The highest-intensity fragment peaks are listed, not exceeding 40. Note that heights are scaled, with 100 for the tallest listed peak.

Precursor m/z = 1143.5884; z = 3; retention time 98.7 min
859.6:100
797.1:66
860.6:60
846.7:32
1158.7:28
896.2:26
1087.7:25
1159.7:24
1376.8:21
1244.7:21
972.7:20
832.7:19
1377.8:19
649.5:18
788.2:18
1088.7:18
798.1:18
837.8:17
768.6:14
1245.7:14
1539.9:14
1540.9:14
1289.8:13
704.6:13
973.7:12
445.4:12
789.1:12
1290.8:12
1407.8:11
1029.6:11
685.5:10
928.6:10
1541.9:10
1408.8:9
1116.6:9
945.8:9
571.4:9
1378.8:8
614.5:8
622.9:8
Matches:
1) SGLGRITENTSQYQGVVVYSMADIPLGFGVAAK, probability 99%
Elemental formula: C152H242N40O48S
Theoretical neutral mass: 3427.7446 Da
Precursor mass error: -0.4 ppm
Cleavages seen: 19 of 32
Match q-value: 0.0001
Protein match: 60S ribosome subunit biogenesis protein NIP7 homolog (NIP7, Q9Y221)
Location: 116-148
Species: Homo sapiens
Precursor neutral mass: 3427.743 Da
Stretches of unproven order: S1-T7, E8-N9, P25-L26, G27-F28, G29-K33
Fragment annotation:
445.4  y5
622.9  b12++
649.5  y7
685.5  b7
704.6  b13++
768.6  b14++
797.1  b15++
846.7  b16++
859.6  y9
860.6  y9 M+1
896.2  b17++
928.6  b9
945.8  b18++
972.7  y10
973.7  y10 M+1
1029.6  b10
1087.7  y11
1088.7  y11 M+1
1116.6  b11
1158.7  y12
1159.7  y12 M+1
1244.7  b12
1245.7  b12 M+1
1289.8  y13
1290.8  y13 M+1
1376.8  y14
1377.8  y14 M+1
1407.8  b13
1408.8  b13 M+1
1539.9  y15
1540.9  y15 M+1

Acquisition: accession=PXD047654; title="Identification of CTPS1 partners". The sample comes from Homo sapiens. The sample: strain: HEK293T; material: cells; extract: GFP-Trap immunoprecipitate, on-bead tryptic digest. Proteolysis was carried out with trypsin. Spectra from Orbitrap Fusion, fragmentation method HCD. Fragment tolerance: 0.5 m/z.